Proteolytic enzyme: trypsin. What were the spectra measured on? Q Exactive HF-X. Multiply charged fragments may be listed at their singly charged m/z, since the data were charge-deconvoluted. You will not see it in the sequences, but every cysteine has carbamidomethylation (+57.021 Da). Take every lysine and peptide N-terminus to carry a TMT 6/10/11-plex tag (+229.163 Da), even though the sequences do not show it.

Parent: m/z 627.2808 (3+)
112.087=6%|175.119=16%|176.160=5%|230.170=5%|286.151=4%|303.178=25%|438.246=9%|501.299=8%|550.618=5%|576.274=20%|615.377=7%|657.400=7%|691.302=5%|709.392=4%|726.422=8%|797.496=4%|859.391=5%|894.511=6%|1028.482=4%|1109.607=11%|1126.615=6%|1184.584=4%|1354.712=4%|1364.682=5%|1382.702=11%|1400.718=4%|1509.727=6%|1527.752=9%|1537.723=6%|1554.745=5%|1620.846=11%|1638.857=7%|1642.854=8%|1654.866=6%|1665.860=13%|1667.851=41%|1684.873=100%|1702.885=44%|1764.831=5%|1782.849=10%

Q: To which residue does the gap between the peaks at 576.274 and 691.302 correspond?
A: The residue mass of aspartate (D) is 115.027, which matches the gap of 115.028.

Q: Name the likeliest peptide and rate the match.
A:
  RDRS[+79.9663]VS[+79.9663]VDSGEQR: 99%

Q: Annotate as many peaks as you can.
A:
112.087	immonium R-NH3
175.119	y_1
230.170	whole tag
286.151	y_2-NH3
303.178	y_2
501.299	b_2
576.274	y_5
657.400	b_3
691.302	y_6
726.422	b_4-H3PO4
859.391	y_8-H3PO4

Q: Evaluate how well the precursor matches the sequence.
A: Expected m/z 627.2803; deviation +0.9 ppm.

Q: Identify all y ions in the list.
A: y1, y2, y5 and y6.

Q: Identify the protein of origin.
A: B-cell CLL/lymphoma 9-like protein (BCL9L, Q86UU0), residues 113 to 125.